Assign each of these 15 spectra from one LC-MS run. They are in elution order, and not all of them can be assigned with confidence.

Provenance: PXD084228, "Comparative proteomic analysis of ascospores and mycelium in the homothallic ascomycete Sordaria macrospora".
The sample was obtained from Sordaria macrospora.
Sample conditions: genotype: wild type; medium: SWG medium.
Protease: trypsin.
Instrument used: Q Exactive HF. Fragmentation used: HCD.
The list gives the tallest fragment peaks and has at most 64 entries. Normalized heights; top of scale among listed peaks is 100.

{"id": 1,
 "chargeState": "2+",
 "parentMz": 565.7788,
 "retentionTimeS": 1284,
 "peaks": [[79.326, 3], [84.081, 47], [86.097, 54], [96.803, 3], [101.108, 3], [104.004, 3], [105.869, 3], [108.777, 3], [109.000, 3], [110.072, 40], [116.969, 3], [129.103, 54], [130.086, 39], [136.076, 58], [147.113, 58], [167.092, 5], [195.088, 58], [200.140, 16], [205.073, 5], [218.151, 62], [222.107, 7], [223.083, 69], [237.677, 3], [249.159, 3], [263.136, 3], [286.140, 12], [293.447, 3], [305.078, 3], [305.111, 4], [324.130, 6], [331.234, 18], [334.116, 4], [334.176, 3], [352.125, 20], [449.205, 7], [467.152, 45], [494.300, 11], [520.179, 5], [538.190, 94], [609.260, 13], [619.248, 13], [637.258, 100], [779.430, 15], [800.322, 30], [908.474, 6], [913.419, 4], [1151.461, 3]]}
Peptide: [+27.9949]-GHEDAVYLAK, highly likely, 90%
Residues the ladder does not order: G1-H2
Assignments:
m/z 84.081: Imm-K-NH3
m/z 86.097: Imm-L/I
m/z 101.108: Imm-K
m/z 110.072: Imm-H
m/z 129.103: y_1-H2O
m/z 130.086: y_1-NH3
m/z 136.076: Imm-Y
m/z 147.113: y_1
m/z 195.088: a_2
m/z 200.140: y_2-H2O
m/z 205.073: b_2-H2O
m/z 218.151: y_2
m/z 223.083: b_2
m/z 286.140: internal DAV
m/z 324.130: a_3
m/z 331.234: y_3
m/z 334.116: b_3-H2O
m/z 334.176: internal AVY
m/z 352.125: b_3
m/z 449.205: internal DAVY
m/z 467.152: b_4
m/z 494.300: y_4
m/z 520.179: b_5-H2O
m/z 538.190: b_5
m/z 609.260: a_6
m/z 619.248: b_6-H2O
m/z 637.258: b_6
m/z 779.430: y_7
m/z 800.322: b_7
m/z 908.474: y_8

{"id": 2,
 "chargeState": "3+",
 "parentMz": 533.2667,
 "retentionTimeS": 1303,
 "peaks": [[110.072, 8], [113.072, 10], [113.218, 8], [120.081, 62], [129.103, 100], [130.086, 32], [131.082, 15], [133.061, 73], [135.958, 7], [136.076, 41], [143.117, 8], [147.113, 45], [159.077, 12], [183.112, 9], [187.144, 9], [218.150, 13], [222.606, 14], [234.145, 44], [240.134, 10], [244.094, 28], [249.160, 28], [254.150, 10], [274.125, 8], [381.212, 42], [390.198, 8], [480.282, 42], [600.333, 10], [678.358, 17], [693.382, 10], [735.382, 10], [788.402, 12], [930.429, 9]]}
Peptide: DQTEKETAN[+0.9840]VVFSK as its M+1 isotope, more likely than not, 65% or DQTEKETANVVFSK as its M+2 isotope, less likely, 20%
Either deamidation, or the instrument picked a heavier isotope.
Assignments, taking the likeliest candidate:
m/z 120.081: Imm-F
m/z 129.103: y_1-H2O
m/z 130.086: y_1-NH3
m/z 147.113: y_1
m/z 234.145: y_2
m/z 244.094: b_2
m/z 381.212: y_3
m/z 480.282: y_4

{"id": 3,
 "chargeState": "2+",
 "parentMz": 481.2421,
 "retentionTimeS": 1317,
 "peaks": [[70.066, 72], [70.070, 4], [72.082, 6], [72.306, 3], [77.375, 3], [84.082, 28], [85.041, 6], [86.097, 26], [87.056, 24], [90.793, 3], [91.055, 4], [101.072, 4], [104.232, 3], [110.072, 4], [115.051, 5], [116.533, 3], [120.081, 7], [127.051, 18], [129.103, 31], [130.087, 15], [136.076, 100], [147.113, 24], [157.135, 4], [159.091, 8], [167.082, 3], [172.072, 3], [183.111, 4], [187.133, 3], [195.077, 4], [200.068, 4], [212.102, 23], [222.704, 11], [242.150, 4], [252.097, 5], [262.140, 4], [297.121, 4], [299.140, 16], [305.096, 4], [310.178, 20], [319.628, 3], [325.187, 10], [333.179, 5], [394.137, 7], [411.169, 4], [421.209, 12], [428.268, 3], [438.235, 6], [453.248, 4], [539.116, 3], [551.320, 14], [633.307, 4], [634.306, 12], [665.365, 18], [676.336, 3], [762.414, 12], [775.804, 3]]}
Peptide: [+27.9949]-GNPNLQYK, highly likely, 90%
Residues the ladder does not order: G1-N2
Assignments:
m/z 70.066: Imm-P
m/z 84.082: Imm-K-NH3
m/z 86.097: Imm-L/I
m/z 87.056: Imm-N
m/z 101.072: Imm-Q
m/z 129.103: y_1-H2O
m/z 130.087: y_1-NH3
m/z 136.076: Imm-Y
m/z 147.113: y_1
m/z 172.072: a_2
m/z 200.068: b_2
m/z 212.102: internal NP
m/z 242.150: internal LQ
m/z 297.121: b_3
m/z 310.178: y_2
m/z 325.187: internal PNL
m/z 333.179: y_5++
m/z 394.137: b_4-NH3
m/z 411.169: b_4
m/z 421.209: y_3-NH3
m/z 438.235: y_3
m/z 453.248: internal PNLQ
m/z 551.320: y_4
m/z 634.306: b_6-H2O
m/z 665.365: y_5
m/z 762.414: y_6

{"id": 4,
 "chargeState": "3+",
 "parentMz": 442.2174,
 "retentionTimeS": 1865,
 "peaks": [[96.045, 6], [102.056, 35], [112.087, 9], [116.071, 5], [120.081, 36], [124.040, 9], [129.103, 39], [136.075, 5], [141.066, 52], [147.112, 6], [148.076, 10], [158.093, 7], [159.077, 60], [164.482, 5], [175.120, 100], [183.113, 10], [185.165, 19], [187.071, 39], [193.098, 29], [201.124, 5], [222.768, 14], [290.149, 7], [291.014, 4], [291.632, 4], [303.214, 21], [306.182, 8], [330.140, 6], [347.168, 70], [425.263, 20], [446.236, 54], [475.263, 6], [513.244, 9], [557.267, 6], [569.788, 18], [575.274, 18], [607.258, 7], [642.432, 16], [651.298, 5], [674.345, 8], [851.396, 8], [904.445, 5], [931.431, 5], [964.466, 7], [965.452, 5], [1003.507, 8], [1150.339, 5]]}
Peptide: GELVTEVEVGDR, carrying a sodium ion in place of a proton (+21.982 Da) at an undetermined site, highly likely, 90%
Assignments:
m/z 102.056: Imm-E
m/z 112.087: Imm-R-NH3
m/z 158.093: y_1-NH3
m/z 159.077: a_2
m/z 175.120: y_1
m/z 183.113: internal VT-H2O
m/z 187.071: b_2
m/z 201.124: internal VT
m/z 290.149: y_2
m/z 330.140: y_3-NH3
m/z 347.168: y_3
m/z 446.236: y_4
m/z 513.244: y_9++
m/z 557.267: y_5-H2O
m/z 569.788: y_10++
m/z 575.274: y_5
m/z 651.298: b_6
m/z 674.345: y_6

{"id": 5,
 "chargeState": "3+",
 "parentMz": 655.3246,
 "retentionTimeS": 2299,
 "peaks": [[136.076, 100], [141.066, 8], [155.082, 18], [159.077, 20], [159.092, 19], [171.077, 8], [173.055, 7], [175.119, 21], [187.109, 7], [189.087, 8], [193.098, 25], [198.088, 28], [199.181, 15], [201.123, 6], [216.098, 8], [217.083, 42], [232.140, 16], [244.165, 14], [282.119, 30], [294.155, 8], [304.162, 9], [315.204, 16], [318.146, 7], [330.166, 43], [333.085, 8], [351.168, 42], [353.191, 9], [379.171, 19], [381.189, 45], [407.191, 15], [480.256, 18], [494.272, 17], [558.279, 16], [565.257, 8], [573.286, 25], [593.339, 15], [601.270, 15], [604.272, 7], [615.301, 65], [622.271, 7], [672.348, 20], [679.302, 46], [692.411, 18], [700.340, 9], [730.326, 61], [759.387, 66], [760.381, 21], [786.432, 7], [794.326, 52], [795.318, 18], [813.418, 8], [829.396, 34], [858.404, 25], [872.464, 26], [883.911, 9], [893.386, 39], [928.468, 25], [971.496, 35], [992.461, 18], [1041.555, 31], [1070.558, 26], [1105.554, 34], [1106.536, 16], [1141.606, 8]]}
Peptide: ASGYVSGHVLVVDGGWM[+15.9949]GR as its M+1 isotope, almost certain, 99%
Residues the ladder does not order: A1-S2, Y4-S6, H8-V9, G14-W16
Assignments:
m/z 136.076: Imm-Y
m/z 141.066: b_2-H2O
m/z 159.077: b_2
m/z 159.092: Imm-W
m/z 175.119: y_1
m/z 198.088: b_3-H2O
m/z 216.098: b_3
m/z 232.140: y_2
m/z 282.119: internal SGH
m/z 294.155: internal GHV
m/z 379.171: y_3
m/z 381.189: internal VSGH
m/z 407.191: internal SGYV
m/z 558.279: y_5-CH4SO
m/z 565.257: b_6
m/z 604.272: b_7-H2O
m/z 615.301: y_6-CH4SO
m/z 622.271: b_7
m/z 679.302: y_6
m/z 730.326: y_7-CH4SO
m/z 794.326: y_7
m/z 829.396: y_8-CH4SO
m/z 858.404: b_9
m/z 893.386: y_8
m/z 928.468: y_9-CH4SO
m/z 971.496: b_10
m/z 992.461: y_9
m/z 1070.558: b_11
m/z 1105.554: y_10

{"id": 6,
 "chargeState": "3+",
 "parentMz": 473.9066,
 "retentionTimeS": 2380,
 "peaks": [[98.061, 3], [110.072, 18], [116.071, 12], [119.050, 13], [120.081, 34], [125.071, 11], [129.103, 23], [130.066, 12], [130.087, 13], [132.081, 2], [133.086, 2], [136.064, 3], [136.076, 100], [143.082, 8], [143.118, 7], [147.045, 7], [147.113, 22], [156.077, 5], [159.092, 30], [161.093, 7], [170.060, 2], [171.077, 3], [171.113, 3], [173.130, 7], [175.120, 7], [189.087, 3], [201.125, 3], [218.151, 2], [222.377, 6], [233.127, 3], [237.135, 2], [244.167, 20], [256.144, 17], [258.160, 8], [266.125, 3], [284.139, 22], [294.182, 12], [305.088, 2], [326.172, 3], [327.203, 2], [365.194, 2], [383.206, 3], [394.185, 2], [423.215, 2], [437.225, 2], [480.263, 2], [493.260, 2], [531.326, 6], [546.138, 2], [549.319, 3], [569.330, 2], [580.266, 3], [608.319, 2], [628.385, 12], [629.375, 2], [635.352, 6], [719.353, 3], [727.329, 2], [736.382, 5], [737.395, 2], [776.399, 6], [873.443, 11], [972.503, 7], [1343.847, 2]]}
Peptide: YPWVHQQWFK as its M+1 isotope, almost certain, 99%
Residues the ladder does not order: Y1-W3
Assignments:
m/z 110.072: Imm-H
m/z 120.081: Imm-F
m/z 129.103: y_1-H2O
m/z 130.087: y_1-NH3
m/z 136.076: Imm-Y
m/z 147.113: y_1
m/z 159.092: Imm-W
m/z 233.127: a_2
m/z 237.135: internal VH
m/z 256.144: internal PW-CO
m/z 266.125: internal HQ
m/z 284.139: internal PW
m/z 294.182: y_2
m/z 365.194: internal VHQ
m/z 383.206: internal PWV
m/z 394.185: internal HQQ
m/z 423.215: internal WVH
m/z 437.225: y_6++
m/z 480.263: y_3
m/z 580.266: internal HQQW
m/z 608.319: y_4
m/z 719.353: y_5-NH3
m/z 736.382: y_5
m/z 873.443: y_6
m/z 972.503: y_7

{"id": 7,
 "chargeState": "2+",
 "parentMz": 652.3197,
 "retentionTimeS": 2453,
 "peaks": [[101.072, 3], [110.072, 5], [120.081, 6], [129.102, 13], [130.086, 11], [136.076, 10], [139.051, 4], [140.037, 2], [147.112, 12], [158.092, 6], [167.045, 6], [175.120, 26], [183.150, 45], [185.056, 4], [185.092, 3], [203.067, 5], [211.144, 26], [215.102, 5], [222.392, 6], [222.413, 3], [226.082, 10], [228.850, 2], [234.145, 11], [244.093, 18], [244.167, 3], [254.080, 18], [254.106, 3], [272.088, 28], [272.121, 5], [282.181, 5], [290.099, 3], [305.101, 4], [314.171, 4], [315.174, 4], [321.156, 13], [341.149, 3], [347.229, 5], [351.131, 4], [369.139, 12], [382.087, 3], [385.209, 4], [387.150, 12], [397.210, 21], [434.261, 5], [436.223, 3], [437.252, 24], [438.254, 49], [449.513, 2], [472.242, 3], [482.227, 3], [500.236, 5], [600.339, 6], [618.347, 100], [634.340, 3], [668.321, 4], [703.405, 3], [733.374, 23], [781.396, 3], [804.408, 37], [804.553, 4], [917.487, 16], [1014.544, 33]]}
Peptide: [+27.9949]-SSSPLADPSSLSK, more likely than not, 75% or S[+27.9949]SSPLADPSSLSK, less likely, 5% or SS[+27.9949]SPLADPSSLSK, less likely, 5%
The fragments leave the site open.
Assignments, taking the likeliest candidate:
m/z 129.102: y_1-H2O
m/z 130.086: y_1-NH3
m/z 147.112: y_1
m/z 183.150: internal PL-CO
m/z 185.056: b_2-H2O
m/z 185.092: internal SP
m/z 203.067: b_2
m/z 211.144: internal PL
m/z 234.145: y_2
m/z 272.088: b_3-H2O
m/z 282.181: internal PLA
m/z 290.099: b_3
m/z 347.229: y_3
m/z 369.139: b_4-H2O
m/z 385.209: internal SSPL
m/z 387.150: b_4
m/z 397.210: internal PLAD
m/z 434.261: y_4
m/z 472.242: a_5
m/z 482.227: b_5-H2O
m/z 500.236: b_5
m/z 600.339: y_6-H2O
m/z 618.347: y_6
m/z 733.374: y_7
m/z 804.408: y_8
m/z 917.487: y_9
m/z 1014.544: y_10

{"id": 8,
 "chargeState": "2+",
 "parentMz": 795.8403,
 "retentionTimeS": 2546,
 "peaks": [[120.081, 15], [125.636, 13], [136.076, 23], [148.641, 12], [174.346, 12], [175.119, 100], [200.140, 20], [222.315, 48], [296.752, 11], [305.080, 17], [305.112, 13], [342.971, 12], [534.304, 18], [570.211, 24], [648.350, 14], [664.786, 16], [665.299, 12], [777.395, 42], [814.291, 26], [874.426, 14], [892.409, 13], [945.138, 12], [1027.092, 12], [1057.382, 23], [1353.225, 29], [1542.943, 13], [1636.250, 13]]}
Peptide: FDIGDEDENPYVR with a sodium ion in place of a proton (+21.982 Da); the site is not settled, highly likely, 90%
Assignments:
m/z 120.081: Imm-F
m/z 136.076: Imm-Y
m/z 175.119: y_1
m/z 534.304: y_4
m/z 570.211: b_5
m/z 648.350: y_5
m/z 777.395: y_6
m/z 814.291: b_7
m/z 892.409: y_7
m/z 1057.382: b_9

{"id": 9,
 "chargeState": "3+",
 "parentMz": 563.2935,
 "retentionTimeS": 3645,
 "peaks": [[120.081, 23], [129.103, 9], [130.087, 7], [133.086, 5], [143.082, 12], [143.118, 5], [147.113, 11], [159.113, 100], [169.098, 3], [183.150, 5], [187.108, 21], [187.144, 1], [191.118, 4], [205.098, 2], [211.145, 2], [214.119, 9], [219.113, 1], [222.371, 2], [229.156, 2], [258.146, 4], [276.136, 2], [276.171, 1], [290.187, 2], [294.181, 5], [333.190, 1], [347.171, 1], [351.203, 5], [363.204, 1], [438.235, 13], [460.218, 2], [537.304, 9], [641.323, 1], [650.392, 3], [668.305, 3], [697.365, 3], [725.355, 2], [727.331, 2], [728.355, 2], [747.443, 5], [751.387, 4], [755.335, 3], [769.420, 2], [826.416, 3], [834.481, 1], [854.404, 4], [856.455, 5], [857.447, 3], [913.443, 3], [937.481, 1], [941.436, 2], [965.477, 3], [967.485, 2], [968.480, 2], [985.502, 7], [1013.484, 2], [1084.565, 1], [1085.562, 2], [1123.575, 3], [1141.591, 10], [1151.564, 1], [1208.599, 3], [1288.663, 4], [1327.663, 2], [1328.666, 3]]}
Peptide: SVAAAFGVESPIVSGFK with a sodium ion in place of a proton (+21.982 Da); the site is not settled, highly likely, 90%
Assignments:
m/z 120.081: Imm-F
m/z 129.103: y_1-H2O
m/z 130.087: y_1-NH3
m/z 143.082: internal AA
m/z 147.113: y_1
m/z 159.113: a_2
m/z 169.098: b_2-H2O
m/z 183.150: internal PI-CO
m/z 187.108: b_2
m/z 191.118: internal AF-CO
m/z 205.098: internal FG
m/z 211.145: internal PI
m/z 214.119: internal AAA
m/z 219.113: internal AF
m/z 258.146: b_3
m/z 276.136: internal AFG
m/z 276.171: y_2-H2O
m/z 294.181: y_2
m/z 333.190: y_3-H2O
m/z 347.171: internal AAFG
m/z 351.203: y_3
m/z 438.235: y_4
m/z 537.304: y_5
m/z 650.392: y_6
m/z 747.443: y_7
m/z 751.387: y_15++
m/z 834.481: y_8
m/z 854.404: b_9
m/z 913.443: a_10
m/z 941.436: b_10
m/z 967.485: y_9-H2O
m/z 968.480: y_9-NH3
m/z 985.502: y_9
m/z 1084.565: y_10
m/z 1123.575: y_11-H2O
m/z 1141.591: y_11
m/z 1151.564: b_12
m/z 1288.663: y_12

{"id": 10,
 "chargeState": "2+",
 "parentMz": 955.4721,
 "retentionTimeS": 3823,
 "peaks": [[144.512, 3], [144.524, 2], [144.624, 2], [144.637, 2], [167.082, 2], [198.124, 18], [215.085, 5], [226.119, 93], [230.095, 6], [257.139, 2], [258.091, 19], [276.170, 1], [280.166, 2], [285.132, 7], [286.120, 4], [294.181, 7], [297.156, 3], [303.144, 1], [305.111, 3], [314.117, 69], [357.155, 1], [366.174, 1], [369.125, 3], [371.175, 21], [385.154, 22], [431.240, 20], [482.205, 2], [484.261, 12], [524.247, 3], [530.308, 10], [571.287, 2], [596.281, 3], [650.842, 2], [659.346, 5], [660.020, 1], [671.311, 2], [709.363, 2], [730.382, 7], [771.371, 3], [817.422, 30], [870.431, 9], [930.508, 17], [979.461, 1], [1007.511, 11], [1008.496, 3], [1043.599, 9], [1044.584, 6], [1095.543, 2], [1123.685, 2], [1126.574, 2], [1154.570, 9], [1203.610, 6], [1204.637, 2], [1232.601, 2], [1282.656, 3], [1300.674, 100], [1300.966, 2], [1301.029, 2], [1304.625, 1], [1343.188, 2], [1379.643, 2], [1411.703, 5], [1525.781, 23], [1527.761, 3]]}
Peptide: C[+39.9949]VAAPQPC[+57.0215]LISAEVHFK, more likely than not, 70%
Assignments:
m/z 198.124: internal PQ-CO
m/z 215.085: a_2
m/z 226.119: internal PQ
m/z 230.095: internal PC[+57.0215]-CO
m/z 257.139: internal HF-CO
m/z 258.091: internal PC[+57.0215]
m/z 276.170: y_2-H2O
m/z 285.132: internal HF
m/z 286.120: a_3
m/z 294.181: y_2
m/z 297.156: internal APQ
m/z 314.117: b_3
m/z 366.174: internal EVH
m/z 371.175: internal PC[+57.0215]L
m/z 385.154: b_4
m/z 431.240: y_3
m/z 482.205: b_5
m/z 484.261: internal PC[+57.0215]LI
m/z 530.308: y_4
m/z 571.287: internal PC[+57.0215]LIS
m/z 650.842: y_11++
m/z 659.346: y_5
m/z 730.382: y_6
m/z 817.422: y_7
m/z 930.508: y_8
m/z 1043.599: y_9
m/z 1203.610: y_10
m/z 1282.656: y_11-H2O
m/z 1300.674: y_11
m/z 1411.703: y_12-NH3
m/z 1525.781: y_13

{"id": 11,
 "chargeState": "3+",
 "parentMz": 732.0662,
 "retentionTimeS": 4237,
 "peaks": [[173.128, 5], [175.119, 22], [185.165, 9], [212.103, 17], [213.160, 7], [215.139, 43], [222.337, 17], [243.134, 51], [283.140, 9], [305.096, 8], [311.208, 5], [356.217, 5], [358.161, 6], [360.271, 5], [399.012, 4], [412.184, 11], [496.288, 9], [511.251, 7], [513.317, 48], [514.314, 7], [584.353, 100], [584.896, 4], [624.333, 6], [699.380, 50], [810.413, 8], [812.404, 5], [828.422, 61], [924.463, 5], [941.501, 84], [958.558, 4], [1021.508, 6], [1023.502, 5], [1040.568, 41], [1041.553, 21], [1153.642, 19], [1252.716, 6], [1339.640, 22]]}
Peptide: LELSSPNAEVLVLEDAPAGIR as its M+1 isotope, almost certain, 98%
Residues the ladder does not order: L1-E2, S4-A8, P17-I20
Assignments:
m/z 175.119: y_1
m/z 185.165: internal VL-CO
m/z 212.103: internal PN
m/z 213.160: internal VL
m/z 215.139: a_2
m/z 243.134: b_2
m/z 283.140: internal PNA
m/z 356.217: b_3
m/z 358.161: internal LED
m/z 412.184: internal PNAE
m/z 496.288: y_5-NH3
m/z 511.251: internal PNAEV
m/z 513.317: y_5
m/z 584.353: y_6
m/z 624.333: internal PNAEVL
m/z 699.380: y_7
m/z 810.413: y_8-H2O
m/z 812.404: b_8
m/z 828.422: y_8
m/z 924.463: y_9-NH3
m/z 941.501: y_9
m/z 1023.502: b_10-NH3
m/z 1040.568: y_10
m/z 1153.642: y_11
m/z 1252.716: y_12

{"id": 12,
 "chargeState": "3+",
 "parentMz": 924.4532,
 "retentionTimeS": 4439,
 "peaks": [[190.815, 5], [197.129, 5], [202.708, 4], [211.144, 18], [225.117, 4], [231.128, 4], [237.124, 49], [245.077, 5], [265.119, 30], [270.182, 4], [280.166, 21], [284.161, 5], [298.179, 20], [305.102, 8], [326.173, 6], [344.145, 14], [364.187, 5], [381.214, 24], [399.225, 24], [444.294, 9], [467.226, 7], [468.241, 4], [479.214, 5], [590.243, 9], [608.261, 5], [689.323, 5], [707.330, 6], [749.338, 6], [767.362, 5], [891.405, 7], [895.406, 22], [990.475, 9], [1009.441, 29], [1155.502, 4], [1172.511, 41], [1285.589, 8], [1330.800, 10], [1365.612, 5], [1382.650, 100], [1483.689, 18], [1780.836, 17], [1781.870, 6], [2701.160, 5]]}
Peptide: TYVDEVSPVPSITPLYNGANWYER as its M+1 isotope, almost certain, 99%
Residues the ladder does not order: T1-Y2, S7-P8, P10-I12, G18-A19, N20-W21, Y22-R24
Assignments:
m/z 197.129: internal PV
m/z 211.144: internal PL
m/z 237.124: a_2
m/z 245.077: internal DE
m/z 265.119: b_2
m/z 280.166: internal PSI-H2O
m/z 284.161: internal VSP
m/z 298.179: internal PSI
m/z 344.145: internal VDE
m/z 364.187: b_3
m/z 381.214: internal SPVP
m/z 399.225: internal PSIT
m/z 467.226: y_3
m/z 479.214: b_4
m/z 590.243: b_5-H2O
m/z 608.261: b_5
m/z 689.323: b_6-H2O
m/z 707.330: b_6
m/z 749.338: y_5-H2O
m/z 767.362: y_5
m/z 891.405: b_8
m/z 895.406: y_7
m/z 990.475: b_9
m/z 1009.441: y_8
m/z 1155.502: y_9-NH3
m/z 1172.511: y_9
m/z 1285.589: y_10
m/z 1365.612: y_11-NH3
m/z 1382.650: y_11
m/z 1483.689: y_12
m/z 1780.836: y_15

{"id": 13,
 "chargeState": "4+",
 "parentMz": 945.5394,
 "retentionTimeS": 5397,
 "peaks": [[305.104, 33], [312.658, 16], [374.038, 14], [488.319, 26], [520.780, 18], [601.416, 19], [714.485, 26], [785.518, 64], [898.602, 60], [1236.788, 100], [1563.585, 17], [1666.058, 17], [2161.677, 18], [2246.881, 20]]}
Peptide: AEEQKPSATVSTAVDLANVTVLSQTPQLIALLSIIR as its M+2 isotope, about even, 55%
Assignments:
m/z 488.319: y_4
m/z 714.485: y_6
m/z 785.518: y_7
m/z 898.602: y_8
m/z 1236.788: y_11
m/z 1666.058: y_15

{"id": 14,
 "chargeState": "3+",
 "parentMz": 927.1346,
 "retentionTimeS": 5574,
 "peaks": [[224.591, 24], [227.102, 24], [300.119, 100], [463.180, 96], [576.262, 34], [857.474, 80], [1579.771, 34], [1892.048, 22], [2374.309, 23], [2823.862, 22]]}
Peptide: [+27.9949]-GVDYLVANAGIVPEFDAYGPVSALADK, about even, 40%
Assignments:
m/z 227.102: internal PE
m/z 300.119: b_3
m/z 463.180: b_4
m/z 576.262: b_5
m/z 857.474: y_9
m/z 1579.771: y_15

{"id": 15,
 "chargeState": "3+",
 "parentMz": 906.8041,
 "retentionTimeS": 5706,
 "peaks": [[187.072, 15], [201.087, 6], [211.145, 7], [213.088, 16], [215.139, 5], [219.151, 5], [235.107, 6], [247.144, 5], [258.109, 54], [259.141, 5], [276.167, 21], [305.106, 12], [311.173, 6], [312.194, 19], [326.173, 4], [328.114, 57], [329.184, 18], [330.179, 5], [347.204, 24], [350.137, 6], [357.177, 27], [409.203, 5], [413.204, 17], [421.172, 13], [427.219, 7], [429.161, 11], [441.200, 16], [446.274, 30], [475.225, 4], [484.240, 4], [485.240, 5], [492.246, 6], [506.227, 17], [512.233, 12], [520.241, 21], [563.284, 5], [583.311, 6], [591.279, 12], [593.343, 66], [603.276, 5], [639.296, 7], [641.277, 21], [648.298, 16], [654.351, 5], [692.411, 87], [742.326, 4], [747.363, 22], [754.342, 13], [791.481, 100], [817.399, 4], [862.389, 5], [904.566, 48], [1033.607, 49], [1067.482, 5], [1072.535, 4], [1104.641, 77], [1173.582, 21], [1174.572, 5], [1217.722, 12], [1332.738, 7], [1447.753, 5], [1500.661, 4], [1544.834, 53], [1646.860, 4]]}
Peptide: ADAVYAGVDPLTPDDIAEIVVFVATR as its M+1 isotope, almost certain, 99%
Residues the ladder does not order: A1-D2, P10-L11, P13-D15, T25-R26
Assignments:
m/z 187.072: b_2
m/z 201.087: internal AE
m/z 211.145: internal PL
m/z 213.088: internal DP
m/z 215.139: internal LT
m/z 219.151: internal VF-CO
m/z 235.107: internal YA
m/z 247.144: internal VF
m/z 258.109: b_3
m/z 259.141: y_2-NH3
m/z 276.167: y_2
m/z 312.194: internal PLT
m/z 326.173: internal DPL
m/z 328.114: internal PDD
m/z 329.184: a_4
m/z 330.179: y_3-NH3
m/z 347.204: y_3
m/z 357.177: b_4
m/z 427.219: internal DPLT
m/z 429.161: internal TPDD
m/z 441.200: internal PDDI
m/z 446.274: y_4
m/z 492.246: a_5
m/z 512.233: internal PDDIA
m/z 520.241: b_5
m/z 563.284: a_6
m/z 591.279: b_6
m/z 593.343: y_5
m/z 639.296: internal PLTPDD
m/z 641.277: internal PDDIAE
m/z 648.298: b_7
m/z 692.411: y_6
m/z 747.363: b_8
m/z 791.481: y_7
m/z 862.389: b_9
m/z 904.566: y_8
m/z 1033.607: y_9
m/z 1072.535: b_11
m/z 1104.641: y_10
m/z 1173.582: b_12
m/z 1217.722: y_11
m/z 1544.834: y_14